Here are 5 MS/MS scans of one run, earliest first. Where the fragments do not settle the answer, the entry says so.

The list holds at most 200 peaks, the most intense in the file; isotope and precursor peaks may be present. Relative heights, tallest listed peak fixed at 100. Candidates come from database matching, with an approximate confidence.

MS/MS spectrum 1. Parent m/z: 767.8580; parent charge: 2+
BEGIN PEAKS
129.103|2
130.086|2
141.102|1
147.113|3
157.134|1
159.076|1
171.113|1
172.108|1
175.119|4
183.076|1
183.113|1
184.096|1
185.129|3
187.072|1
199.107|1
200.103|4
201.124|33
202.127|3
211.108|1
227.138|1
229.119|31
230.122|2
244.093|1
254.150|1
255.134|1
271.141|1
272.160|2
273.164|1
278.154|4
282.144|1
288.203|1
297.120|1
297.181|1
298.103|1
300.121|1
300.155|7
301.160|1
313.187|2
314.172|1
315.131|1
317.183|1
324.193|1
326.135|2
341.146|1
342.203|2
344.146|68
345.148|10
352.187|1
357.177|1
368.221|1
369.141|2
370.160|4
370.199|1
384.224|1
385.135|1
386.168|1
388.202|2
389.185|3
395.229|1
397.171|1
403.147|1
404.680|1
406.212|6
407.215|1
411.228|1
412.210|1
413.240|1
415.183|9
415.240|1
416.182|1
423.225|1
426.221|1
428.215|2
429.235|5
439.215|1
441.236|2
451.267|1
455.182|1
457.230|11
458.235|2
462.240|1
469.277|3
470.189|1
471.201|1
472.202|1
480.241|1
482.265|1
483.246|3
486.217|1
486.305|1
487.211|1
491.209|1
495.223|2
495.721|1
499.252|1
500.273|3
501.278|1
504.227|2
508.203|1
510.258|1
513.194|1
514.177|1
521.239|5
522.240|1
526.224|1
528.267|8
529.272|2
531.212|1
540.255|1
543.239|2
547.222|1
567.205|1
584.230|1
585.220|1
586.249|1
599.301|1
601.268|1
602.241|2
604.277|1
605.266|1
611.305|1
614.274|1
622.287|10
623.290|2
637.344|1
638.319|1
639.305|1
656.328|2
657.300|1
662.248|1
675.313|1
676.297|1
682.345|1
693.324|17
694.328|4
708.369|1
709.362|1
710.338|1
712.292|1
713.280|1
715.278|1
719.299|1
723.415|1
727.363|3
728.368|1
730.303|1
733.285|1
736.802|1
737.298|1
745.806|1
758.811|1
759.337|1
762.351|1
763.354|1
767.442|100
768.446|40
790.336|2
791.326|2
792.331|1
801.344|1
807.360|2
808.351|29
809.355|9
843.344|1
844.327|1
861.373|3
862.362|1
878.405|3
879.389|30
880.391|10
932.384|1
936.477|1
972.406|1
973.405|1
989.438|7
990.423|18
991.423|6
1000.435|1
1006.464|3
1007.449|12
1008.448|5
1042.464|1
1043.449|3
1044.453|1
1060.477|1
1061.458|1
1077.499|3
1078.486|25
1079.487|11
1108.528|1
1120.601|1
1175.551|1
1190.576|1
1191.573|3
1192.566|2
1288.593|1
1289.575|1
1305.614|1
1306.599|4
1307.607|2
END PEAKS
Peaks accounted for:
- 129.103: y1-H2O
- 130.086: y1-NH3
- 147.113: y1
- 157.134: internal LA-CO
- 159.076: internal AN[+0.9840]-CO
- 172.108: internal AQ-CO
- 185.129: internal LA
- 187.072: internal AN[+0.9840]
- 200.103: internal AQ
- 201.124: a2
- 202.127: a2 isotope
- 211.108: b2-H2O
- 229.119: b2
- 230.122: b2 isotope
- 244.093: internal DQ
- 271.141: internal AQA
- 278.154: y2
- 300.155: internal DLA
- 301.160: internal DLA isotope
- 313.187: internal LAQ
- 315.131: internal QAN[+0.9840]
- 326.135: b3-H2O
- 342.203: internal LDL
- 344.146: b3
- 345.148: b3 isotope
- 384.224: internal LAQA
- 386.168: internal AQAN[+0.9840]
- 388.202: y3-H2O
- 389.185: y3-NH3
- 403.147: internal N[+0.9840]ATD
- 404.680: y7++
- 406.212: y3
- 407.215: y3 isotope
- 413.240: internal LDLA
- 416.182: internal ATDQ
- 428.215: internal DLAQ
- 429.235: a4
- 439.215: b4-H2O
- 457.230: b4
- 458.235: b4 isotope
- 495.223: y9-H2O++
- 495.721: y9-H2O++ isotope
- 500.273: a5
- 501.278: a5 isotope
- 504.227: y9++
- 510.258: b5-H2O
- 521.239: y4
- 522.240: y4 isotope
- 528.267: b5
- 529.272: b5 isotope
- 604.277: y5-H2O
- 605.266: y5-NH3
- 622.287: y5
- 623.290: y5 isotope
- 638.319: b6-H2O
- 639.305: b6-NH3
- 656.328: b6
- 675.313: y6-H2O
- 676.297: y6-NH3
- 693.324: y6
- 694.328: y6 isotope
- 710.338: y13++
- 727.363: b7
- 728.368: b7 isotope
- 759.337: parent-NH3++
- 790.336: y7-H2O
- 791.326: y7-NH3
- 792.331: y7-NH3 isotope
- 808.351: y7
- 809.355: y7 isotope
- 861.373: y8-H2O
- 862.362: y8-NH3
- 879.389: y8
- 880.391: y8 isotope
- 989.438: y9-H2O
- 990.423: y9-NH3
- 991.423: y9-NH3 isotope
- 1007.449: y9
- 1008.448: y9 isotope
- 1060.477: y10-H2O
- 1061.458: y10-NH3
- 1078.486: y10
- 1079.487: y10 isotope
- 1191.573: y11
- 1192.566: y11 isotope
- 1288.593: y12-H2O
- 1289.575: y12-NH3
- 1306.599: y12
- 1307.607: y12 isotope
Match: DLDLAQAN[+0.9840]ATDQMK, secure, 99%
PTMs: deamidation on N8; Mass error: +2.2 ppm; Intensity explained: 66%; Neutral mass: 1533.701 Da

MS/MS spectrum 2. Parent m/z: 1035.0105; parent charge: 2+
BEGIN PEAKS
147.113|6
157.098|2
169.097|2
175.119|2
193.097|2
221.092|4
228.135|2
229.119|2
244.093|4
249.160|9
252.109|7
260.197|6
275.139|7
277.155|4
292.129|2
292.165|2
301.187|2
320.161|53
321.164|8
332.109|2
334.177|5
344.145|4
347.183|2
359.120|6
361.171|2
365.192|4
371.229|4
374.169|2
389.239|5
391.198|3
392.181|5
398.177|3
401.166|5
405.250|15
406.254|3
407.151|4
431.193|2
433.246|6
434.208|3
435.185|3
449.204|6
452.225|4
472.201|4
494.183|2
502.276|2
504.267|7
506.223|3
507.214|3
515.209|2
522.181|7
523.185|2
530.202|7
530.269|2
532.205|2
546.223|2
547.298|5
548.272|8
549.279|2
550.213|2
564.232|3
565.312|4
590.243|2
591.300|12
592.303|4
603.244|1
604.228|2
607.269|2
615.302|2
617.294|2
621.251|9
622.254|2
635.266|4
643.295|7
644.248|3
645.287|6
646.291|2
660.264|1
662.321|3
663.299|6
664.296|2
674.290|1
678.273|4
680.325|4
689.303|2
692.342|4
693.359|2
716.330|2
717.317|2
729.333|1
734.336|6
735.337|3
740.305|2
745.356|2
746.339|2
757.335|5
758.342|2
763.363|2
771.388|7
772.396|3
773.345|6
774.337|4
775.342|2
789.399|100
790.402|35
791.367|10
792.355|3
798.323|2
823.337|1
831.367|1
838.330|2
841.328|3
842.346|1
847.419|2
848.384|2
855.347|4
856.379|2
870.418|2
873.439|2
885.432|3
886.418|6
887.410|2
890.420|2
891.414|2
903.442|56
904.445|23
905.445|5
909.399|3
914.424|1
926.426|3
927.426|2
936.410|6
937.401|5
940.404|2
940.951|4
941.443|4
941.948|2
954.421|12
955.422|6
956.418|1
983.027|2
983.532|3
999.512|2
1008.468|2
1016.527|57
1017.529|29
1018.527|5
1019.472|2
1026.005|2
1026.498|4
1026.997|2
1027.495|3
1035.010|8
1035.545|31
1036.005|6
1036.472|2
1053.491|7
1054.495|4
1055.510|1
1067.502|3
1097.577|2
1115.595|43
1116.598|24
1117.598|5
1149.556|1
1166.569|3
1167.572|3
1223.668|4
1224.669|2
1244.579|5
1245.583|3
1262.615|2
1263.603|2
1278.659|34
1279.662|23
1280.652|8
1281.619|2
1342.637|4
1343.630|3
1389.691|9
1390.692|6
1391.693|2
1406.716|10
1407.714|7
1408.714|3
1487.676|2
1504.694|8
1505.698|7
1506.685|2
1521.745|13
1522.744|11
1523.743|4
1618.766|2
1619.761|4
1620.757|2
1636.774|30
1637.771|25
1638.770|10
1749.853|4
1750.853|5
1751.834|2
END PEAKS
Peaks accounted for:
- 147.113: y1
- 157.098: b2
- 193.097: internal GY-CO
- 221.092: internal GY
- 228.135: internal LN
- 229.119: internal IN[+0.9840]
- 244.093: internal DQ
- 249.160: internal YI-CO
- 260.197: y2
- 277.155: internal YI
- 292.129: internal QY
- 292.165: a3
- 320.161: b3
- 321.164: b3 isotope
- 332.109: internal SDE
- 334.177: internal GYI
- 344.145: internal IN[+0.9840]D
- 359.120: internal N[+0.9840]DQ
- 371.229: y3-H2O
- 389.239: y3
- 391.198: internal QYV
- 392.181: internal YIN[+0.9840]
- 401.166: internal PTSD
- 405.250: a4
- 406.254: a4 isotope
- 407.151: internal DQY
- 433.246: b4
- 449.204: internal GYIN[+0.9840]
- 472.201: internal IN[+0.9840]DQ
- 504.267: y4
- 506.223: internal DQYV
- 507.214: internal YIN[+0.9840]D
- 522.181: internal N[+0.9840]DQY
- 523.185: internal N[+0.9840]DQY isotope
- 530.202: internal PTSDE
- 548.272: b5
- 549.279: b5 isotope
- 591.300: y5
- 592.303: y5 isotope
- 643.295: internal PTSDEL
- 645.287: b6-H2O
- 646.291: b6-H2O isotope
- 663.299: b6
- 664.296: b6 isotope
- 692.342: y6
- 771.388: y7-H2O
- 772.396: y7-H2O isotope
- 773.345: b7-H2O
- 774.337: b7-NH3
- 775.342: b7-NH3 isotope
- 789.399: y7
- 790.402: y7 isotope
- 885.432: y8-H2O
- 886.418: y8-NH3
- 887.410: y8-NH3 isotope
- 903.442: y8
- 904.445: y8 isotope
- 905.445: y8 2nd isotope
- 926.426: a8
- 927.426: a8 isotope
- 936.410: b8-H2O
- 937.401: b8-NH3
- 954.421: b8
- 955.422: b8 isotope
- 956.418: b8 2nd isotope
- 1016.527: y9
- 1017.529: y9 isotope
- 1018.527: y9 2nd isotope
- 1026.005: parent-H2O++
- 1026.498: parent-NH3++
- 1026.997: parent-NH3++ isotope
- 1027.495: parent-NH3++ 2nd isotope
- 1035.010: parent++
- 1053.491: b9
- 1054.495: b9 isotope
- 1055.510: b9 2nd isotope
- 1097.577: y10-H2O
- 1115.595: y10
- 1116.598: y10 isotope
- 1117.598: y10 2nd isotope
- 1149.556: b10-NH3
- 1166.569: b10
- 1167.572: b10 isotope
- 1262.615: b11-H2O
- 1263.603: b11-H2O isotope
- 1278.659: y11
- 1279.662: y11 isotope
- 1280.652: y11 2nd isotope
- 1389.691: y12-NH3
- 1390.692: y12-NH3 isotope
- 1391.693: y12-NH3 2nd isotope
- 1406.716: y12
- 1407.714: y12 isotope
- 1408.714: y12 2nd isotope
- 1521.745: y13
- 1522.744: y13 isotope
- 1523.743: y13 2nd isotope
- 1618.766: y14-H2O
- 1636.774: y14
- 1637.771: y14 isotope
- 1638.770: y14 2nd isotope
- 1749.853: y15
- 1750.853: y15 isotope
- 1751.834: y15 2nd isotope
Match: VGYIN[+0.9840]DQYVLNPTSDELK, secure, 99%
PTMs: deamidation on N5; Mass error: +3.1 ppm; Intensity explained: 76%; Neutral mass: 2068.006 Da

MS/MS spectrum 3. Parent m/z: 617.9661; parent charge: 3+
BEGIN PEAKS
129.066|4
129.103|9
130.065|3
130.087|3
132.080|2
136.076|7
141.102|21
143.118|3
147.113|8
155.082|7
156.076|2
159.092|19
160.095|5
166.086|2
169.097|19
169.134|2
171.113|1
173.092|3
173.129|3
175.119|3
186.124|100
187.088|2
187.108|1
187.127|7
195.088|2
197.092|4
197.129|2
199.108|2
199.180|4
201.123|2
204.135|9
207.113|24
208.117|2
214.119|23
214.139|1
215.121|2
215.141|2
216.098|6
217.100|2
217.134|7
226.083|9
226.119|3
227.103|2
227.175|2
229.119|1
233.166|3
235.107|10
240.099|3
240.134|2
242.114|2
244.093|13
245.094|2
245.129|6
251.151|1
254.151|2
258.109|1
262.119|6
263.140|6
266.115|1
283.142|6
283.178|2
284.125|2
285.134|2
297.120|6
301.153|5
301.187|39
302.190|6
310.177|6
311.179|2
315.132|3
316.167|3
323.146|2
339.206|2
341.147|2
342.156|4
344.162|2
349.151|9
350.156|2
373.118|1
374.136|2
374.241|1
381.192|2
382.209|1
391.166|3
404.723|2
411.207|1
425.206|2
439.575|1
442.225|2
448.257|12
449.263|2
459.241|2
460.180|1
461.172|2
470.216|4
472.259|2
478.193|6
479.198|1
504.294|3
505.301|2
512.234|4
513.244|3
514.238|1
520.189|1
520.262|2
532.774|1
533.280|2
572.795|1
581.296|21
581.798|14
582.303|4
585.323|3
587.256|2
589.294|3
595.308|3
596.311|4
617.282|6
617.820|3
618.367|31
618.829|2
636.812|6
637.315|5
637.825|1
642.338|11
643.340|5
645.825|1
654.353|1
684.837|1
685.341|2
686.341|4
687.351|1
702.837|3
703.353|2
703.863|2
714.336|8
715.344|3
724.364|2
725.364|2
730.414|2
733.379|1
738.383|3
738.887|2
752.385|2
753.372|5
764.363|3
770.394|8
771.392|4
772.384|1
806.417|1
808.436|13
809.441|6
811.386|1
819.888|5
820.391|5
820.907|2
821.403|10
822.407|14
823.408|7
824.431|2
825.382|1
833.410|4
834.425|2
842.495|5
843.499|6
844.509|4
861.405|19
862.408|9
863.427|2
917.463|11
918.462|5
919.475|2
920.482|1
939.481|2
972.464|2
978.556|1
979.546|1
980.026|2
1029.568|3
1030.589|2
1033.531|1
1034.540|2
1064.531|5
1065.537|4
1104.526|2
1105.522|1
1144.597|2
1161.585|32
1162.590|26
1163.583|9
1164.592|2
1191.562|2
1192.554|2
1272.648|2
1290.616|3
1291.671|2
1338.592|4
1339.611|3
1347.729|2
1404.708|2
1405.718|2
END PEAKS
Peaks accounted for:
- 129.103: y1-H2O
- 130.087: y1-NH3
- 147.113: y1
- 155.082: internal PG
- 186.124: a2
- 187.108: y2-NH3
- 187.127: a2 isotope
- 195.088: internal GH
- 197.092: b2-NH3
- 199.108: internal EP-CO
- 204.135: y2
- 207.113: internal SF-CO
- 208.117: internal SF-CO isotope
- 214.119: b2
- 215.121: b2 isotope
- 216.098: internal NE-CO
- 217.100: internal SF-H2O
- 217.134: internal PF-CO
- 226.083: internal NE-H2O
- 227.103: internal EP
- 235.107: internal SF
- 244.093: internal NE
- 245.094: internal NE isotope
- 245.129: internal PF
- 262.119: internal FN
- 283.142: b3-H2O
- 283.178: y3-H2O
- 284.125: b3-NH3
- 285.134: internal HF
- 301.153: b3
- 301.187: y3
- 302.190: y3 isotope
- 323.146: internal QGH
- 341.147: internal NEP
- 342.156: internal GHF
- 349.151: internal SFN
- 350.156: internal SFN isotope
- 391.166: internal FNE
- 448.257: y4
- 449.263: y4 isotope
- 459.241: y8++
- 470.216: internal FQGH
- 478.193: internal SFNE
- 479.198: internal SFNE isotope
- 520.262: internal PFFQ
- 532.774: y9++
- 581.296: y10++
- 581.798: y10++ isotope
- 582.303: y10++ 2nd isotope
- 636.812: y11-H2O++
- 637.315: y11-H2O++ isotope
- 637.825: y11-H2O++ 2nd isotope
- 642.338: y6
- 643.340: y6 isotope
- 645.825: y11++
- 714.336: internal PFFQGH
- 715.344: internal PFFQGH isotope
- 753.372: y7-NH3
- 770.394: y7
- 771.392: y7 isotope
- 772.384: y7 2nd isotope
- 819.888: y14++
- 820.391: y14++ isotope
- 917.463: y8
- 918.462: y8 isotope
- 919.475: y8 2nd isotope
- 920.482: y8 3rd isotope
- 1064.531: y9
- 1065.537: y9 isotope
- 1161.585: y10
- 1162.590: y10 isotope
- 1163.583: y10 2nd isotope
- 1164.592: y10 3rd isotope
- 1290.616: y11
Match: NVSFNEPFFQGHFPGK, secure, 99%
PTMs: none; Mass error: +1.3 ppm; Intensity explained: 57%; Neutral mass: 1850.876 Da

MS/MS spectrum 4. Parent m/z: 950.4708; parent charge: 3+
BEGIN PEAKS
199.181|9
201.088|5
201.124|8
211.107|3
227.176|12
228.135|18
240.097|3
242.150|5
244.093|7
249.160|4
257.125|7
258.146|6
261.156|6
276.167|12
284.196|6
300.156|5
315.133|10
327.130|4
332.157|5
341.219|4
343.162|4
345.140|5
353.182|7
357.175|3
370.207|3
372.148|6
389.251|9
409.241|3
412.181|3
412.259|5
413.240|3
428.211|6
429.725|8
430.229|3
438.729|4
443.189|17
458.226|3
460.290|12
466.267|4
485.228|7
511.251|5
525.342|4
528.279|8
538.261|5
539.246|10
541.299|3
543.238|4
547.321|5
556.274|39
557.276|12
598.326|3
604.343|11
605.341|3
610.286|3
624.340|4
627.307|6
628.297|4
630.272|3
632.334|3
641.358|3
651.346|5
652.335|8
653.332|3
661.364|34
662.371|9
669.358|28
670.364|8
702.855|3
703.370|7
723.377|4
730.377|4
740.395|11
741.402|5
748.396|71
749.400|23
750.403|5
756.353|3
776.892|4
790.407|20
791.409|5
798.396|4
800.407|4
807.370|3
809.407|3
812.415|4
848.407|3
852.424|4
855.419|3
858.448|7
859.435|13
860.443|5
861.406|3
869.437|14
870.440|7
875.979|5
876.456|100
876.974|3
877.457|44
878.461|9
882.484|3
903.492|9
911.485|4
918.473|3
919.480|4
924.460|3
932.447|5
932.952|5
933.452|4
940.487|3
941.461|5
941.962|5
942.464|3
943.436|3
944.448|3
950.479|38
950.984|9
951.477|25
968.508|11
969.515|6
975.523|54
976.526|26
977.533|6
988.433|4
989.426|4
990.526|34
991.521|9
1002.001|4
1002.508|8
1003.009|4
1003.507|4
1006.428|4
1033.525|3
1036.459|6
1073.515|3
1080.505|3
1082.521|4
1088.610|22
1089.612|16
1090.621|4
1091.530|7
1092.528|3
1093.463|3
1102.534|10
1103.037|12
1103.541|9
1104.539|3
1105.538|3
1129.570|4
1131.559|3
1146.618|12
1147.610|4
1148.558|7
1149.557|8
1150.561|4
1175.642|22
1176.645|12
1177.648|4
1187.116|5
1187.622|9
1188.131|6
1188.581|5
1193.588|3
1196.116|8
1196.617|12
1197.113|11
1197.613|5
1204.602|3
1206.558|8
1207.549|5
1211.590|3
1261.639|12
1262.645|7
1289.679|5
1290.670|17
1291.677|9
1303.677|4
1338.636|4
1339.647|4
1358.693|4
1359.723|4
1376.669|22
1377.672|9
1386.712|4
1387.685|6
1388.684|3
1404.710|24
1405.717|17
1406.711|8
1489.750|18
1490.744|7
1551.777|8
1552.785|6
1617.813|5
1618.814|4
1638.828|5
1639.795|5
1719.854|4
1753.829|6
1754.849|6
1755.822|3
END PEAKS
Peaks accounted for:
- 199.181: internal LI-CO
- 201.088: internal AE
- 201.124: internal SL
- 227.176: internal LI
- 228.135: internal VQ
- 242.150: internal QL
- 244.093: internal DQ
- 257.125: internal QQ
- 276.167: y2
- 300.156: internal AEV
- 315.133: b3
- 341.219: internal LVQ
- 343.162: internal VQD
- 357.175: internal EVQ
- 370.207: internal QQL
- 372.148: internal DQQ
- 389.251: y3
- 413.240: internal IAEV
- 428.211: internal AEVQ
- 429.725: y9-H2O++
- 430.229: y9-H2O++ isotope
- 438.729: y9++
- 443.189: b4
- 460.290: y4
- 528.279: a5
- 538.261: b5-H2O
- 539.246: b5-NH3
- 547.321: y5
- 556.274: b5
- 557.276: b5 isotope
- 604.343: y6
- 605.341: y6 isotope
- 641.358: a6
- 651.346: b6-H2O
- 652.335: b6-NH3
- 653.332: b6-NH3 isotope
- 661.364: y7
- 662.371: y7 isotope
- 669.358: b6
- 670.364: b6 isotope
- 702.855: y14++
- 740.395: b7
- 741.402: b7 isotope
- 748.396: y8
- 749.400: y8 isotope
- 750.403: y8 2nd isotope
- 858.448: y9-H2O
- 859.435: y9-NH3
- 860.443: y9-NH3 isotope
- 869.437: b8
- 870.440: b8 isotope
- 876.456: y9
- 877.457: y9 isotope
- 878.461: y9 2nd isotope
- 932.447: y18-H2O++
- 932.952: y18-H2O++ isotope
- 933.452: y18-H2O++ 2nd isotope
- 941.461: y18++
- 941.962: y18++ isotope
- 942.464: y18++ 2nd isotope
- 950.479: parent+++
- 968.508: b9
- 969.515: b9 isotope
- 975.523: y10
- 976.526: y10 isotope
- 977.533: y10 2nd isotope
- 1082.521: y21-NH3++
- 1088.610: y11
- 1089.612: y11 isotope
- 1090.621: y11 2nd isotope
- 1175.642: y12
- 1176.645: y12 isotope
- 1177.648: y12 2nd isotope
- 1193.588: b11-H2O
- 1211.590: b11
- 1290.670: y13
- 1291.677: y13 isotope
- 1386.712: y14-H2O
- 1387.685: y14-NH3
- 1388.684: y14-NH3 isotope
- 1404.710: y14
- 1405.717: y14 isotope
- 1406.711: y14 2nd isotope
- 1551.777: y15
- 1552.785: y15 isotope
- 1753.829: y17
- 1754.849: y17 isotope
Match: ADQQLIAEVQDSFNN[+0.9840]SLVQSGGSALTR, favoured, 70%; alternatively ADQQLIAEVQDSFN[+0.9840]NSLVQSGGSALTR, outside chance, 25%
The site of the modification is ambiguous.
Neutral mass: 2848.391 Da

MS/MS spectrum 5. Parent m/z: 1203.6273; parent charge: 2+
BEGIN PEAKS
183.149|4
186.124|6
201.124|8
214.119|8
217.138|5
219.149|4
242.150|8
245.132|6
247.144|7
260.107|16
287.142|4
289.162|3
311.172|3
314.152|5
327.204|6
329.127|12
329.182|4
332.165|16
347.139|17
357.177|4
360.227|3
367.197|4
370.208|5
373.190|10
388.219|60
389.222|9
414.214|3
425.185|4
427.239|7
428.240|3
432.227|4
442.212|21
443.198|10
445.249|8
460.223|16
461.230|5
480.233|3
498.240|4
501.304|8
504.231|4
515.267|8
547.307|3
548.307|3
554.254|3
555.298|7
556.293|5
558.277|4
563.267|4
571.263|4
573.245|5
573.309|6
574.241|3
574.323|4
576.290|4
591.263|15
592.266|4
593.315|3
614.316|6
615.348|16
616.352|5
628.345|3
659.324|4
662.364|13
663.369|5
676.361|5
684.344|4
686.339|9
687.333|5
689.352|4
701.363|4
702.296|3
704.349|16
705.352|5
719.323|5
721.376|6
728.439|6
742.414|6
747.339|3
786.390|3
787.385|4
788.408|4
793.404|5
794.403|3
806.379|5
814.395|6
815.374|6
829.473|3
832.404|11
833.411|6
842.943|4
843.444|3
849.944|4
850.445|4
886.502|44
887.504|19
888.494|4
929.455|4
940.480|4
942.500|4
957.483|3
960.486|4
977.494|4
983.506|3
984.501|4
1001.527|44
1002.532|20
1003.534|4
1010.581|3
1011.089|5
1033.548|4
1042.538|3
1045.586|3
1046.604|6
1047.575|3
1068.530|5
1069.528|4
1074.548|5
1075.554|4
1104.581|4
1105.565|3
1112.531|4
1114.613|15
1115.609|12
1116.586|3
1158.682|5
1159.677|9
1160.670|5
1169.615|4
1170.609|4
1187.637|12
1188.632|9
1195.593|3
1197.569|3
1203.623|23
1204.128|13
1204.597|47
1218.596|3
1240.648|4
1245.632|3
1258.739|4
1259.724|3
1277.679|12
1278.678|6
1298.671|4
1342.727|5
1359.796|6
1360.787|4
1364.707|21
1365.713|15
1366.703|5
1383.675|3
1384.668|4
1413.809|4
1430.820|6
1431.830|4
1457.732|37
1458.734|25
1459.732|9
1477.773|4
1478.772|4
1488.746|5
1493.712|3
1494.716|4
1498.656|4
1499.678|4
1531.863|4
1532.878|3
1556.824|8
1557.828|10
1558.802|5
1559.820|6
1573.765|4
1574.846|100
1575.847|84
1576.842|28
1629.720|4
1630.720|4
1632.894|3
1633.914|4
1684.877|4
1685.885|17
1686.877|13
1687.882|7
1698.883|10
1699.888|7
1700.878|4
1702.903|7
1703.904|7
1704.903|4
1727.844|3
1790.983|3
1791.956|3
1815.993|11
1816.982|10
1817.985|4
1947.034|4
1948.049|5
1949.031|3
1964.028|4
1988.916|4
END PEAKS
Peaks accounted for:
- 201.124: internal SL
- 217.138: internal LM-CO
- 242.150: internal LQ
- 245.132: internal LM
- 260.107: b2
- 311.172: internal QSL-H2O
- 314.152: internal SLM-H2O
- 329.127: b3-H2O
- 329.182: internal QSL
- 332.165: internal SLM
- 347.139: b3
- 370.208: y4-H2O
- 373.190: internal MLQ
- 388.219: y4
- 389.222: y4 isotope
- 432.227: a4
- 442.212: b4-H2O
- 443.198: b4-NH3
- 445.249: internal SLML
- 460.223: b4
- 461.230: b4 isotope
- 501.304: y5
- 563.267: a5
- 574.241: b5-NH3
- 574.323: internal PISYI
- 591.263: b5
- 592.266: b5 isotope
- 615.348: y6
- 616.352: y6 isotope
- 676.361: a6
- 686.339: b6-H2O
- 687.333: b6-H2O isotope
- 689.352: internal PISYIN[+0.9840]
- 704.349: b6
- 705.352: b6 isotope
- 728.439: y7
- 814.395: b7-H2O
- 815.374: b7-NH3
- 829.473: y8
- 832.404: b7
- 833.411: b7 isotope
- 842.943: y16-H2O++
- 843.444: y16-H2O++ isotope
- 886.502: y9
- 887.504: y9 isotope
- 888.494: y9 2nd isotope
- 929.455: b8
- 984.501: y10-NH3
- 1001.527: y10
- 1002.532: y10 isotope
- 1003.534: y10 2nd isotope
- 1042.538: b9
- 1114.613: y11
- 1115.609: y11 isotope
- 1203.623: parent++
- 1204.128: parent++ isotope
- 1277.679: y12
- 1278.678: y12 isotope
- 1364.707: y13
- 1365.713: y13 isotope
- 1366.703: y13 2nd isotope
- 1556.824: y15-H2O
- 1557.828: y15-NH3
- 1574.846: y15
- 1575.847: y15 isotope
- 1576.842: y15 2nd isotope
- 1685.885: y16-NH3
- 1686.877: y16-NH3 isotope
- 1687.882: y16-NH3 2nd isotope
- 1702.903: y16
- 1703.904: y16 isotope
- 1704.903: y16 2nd isotope
- 1815.993: y17
- 1816.982: y17 isotope
- 1817.985: y17 2nd isotope
- 1947.034: y18
- 1948.049: y18 isotope
- 1949.031: y18 2nd isotope
Match: MQSLMLQPISYIN[+0.9840]GTINLPGSK, secure, 99%
PTMs: deamidation on N13; Mass error: +2.7 ppm; Intensity explained: 60%; Neutral mass: 2405.240 Da

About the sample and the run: Sampled organism(s): Photorhabdus laumondii. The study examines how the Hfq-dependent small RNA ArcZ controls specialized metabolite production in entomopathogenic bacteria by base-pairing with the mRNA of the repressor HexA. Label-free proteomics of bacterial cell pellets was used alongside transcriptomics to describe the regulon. The digestion used trypsin. Acquired on Q Exactive.